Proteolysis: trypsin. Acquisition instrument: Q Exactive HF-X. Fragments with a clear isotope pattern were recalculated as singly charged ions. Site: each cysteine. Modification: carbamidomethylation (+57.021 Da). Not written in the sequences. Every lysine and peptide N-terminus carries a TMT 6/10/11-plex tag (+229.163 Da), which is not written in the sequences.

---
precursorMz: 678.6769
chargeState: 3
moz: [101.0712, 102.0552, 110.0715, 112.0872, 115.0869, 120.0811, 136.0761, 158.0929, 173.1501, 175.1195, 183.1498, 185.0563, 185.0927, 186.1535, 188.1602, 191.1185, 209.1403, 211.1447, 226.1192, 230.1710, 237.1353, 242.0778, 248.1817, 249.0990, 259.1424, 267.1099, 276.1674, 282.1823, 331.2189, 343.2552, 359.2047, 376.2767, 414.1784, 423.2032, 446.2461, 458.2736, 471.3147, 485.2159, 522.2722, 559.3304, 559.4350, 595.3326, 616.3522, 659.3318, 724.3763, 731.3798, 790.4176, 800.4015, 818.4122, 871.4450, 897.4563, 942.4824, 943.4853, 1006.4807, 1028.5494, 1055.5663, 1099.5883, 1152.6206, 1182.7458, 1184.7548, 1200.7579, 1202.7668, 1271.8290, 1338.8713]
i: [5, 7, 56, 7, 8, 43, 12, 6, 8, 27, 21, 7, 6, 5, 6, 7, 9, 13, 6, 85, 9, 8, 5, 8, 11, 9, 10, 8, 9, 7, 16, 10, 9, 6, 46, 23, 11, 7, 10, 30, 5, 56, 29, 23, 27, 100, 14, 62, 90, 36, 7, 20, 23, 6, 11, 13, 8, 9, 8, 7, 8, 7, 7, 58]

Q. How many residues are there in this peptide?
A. Number of residues: 16.

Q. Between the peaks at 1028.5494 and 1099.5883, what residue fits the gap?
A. Peak-to-peak difference 71.0389; matches alanine (A), residue mass 71.0371.

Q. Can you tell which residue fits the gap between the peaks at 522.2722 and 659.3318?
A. Here the gap is 137.0596, a match for histidine (H) with its residue mass of 137.0589.

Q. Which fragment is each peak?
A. E immonium = 102.0552 | H immonium = 110.0715 | R-NH3 immonium = 112.0872 | F immonium = 120.0811 | y1-NH3 = 158.0929 | y1 = 175.1195 | internal PL-CO = 183.1498 | internal SP = 185.0927 | internal HV-CO = 209.1403 | internal PL = 211.1447 | cleaved tag = 230.1710 | internal HV = 237.1353 | internal EH-H2O = 249.0990 | y2-NH3 = 259.1424 | internal EH = 267.1099 | y2 = 276.1674 | internal PLA = 282.1823 | b1 = 331.2189 | y3-CH4SO = 359.2047 | internal FEH = 414.1784 | y3 = 423.2032 | b2 = 446.2461 | y4-CH4SO = 458.2736 | internal AFEH = 485.2159 | y4 = 522.2722 | b3 = 559.3304 | y5-CH4SO = 595.3326 | b4 = 616.3522 | y5 = 659.3318 | y6-CH4SO = 724.3763 | b5 = 731.3798 | a6 = 790.4176 | b6-H2O = 800.4015 | b6 = 818.4122 | y7-CH4SO = 871.4450 | b7-H2O = 897.4563 | y8-CH4SO = 942.4824 | y8-CH4SO 13C = 943.4853 | y8 = 1006.4807 | b8 = 1028.5494 | y9-CH4SO = 1055.5663 | b9 = 1099.5883 | y10-CH4SO = 1152.6206

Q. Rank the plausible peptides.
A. TDLGDSPLAFEHVM(ox)TR
How sure: confident, 99%

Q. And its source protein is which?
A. Sortilin-related receptor (SORL1, Q92673), residues 1824 to 1839.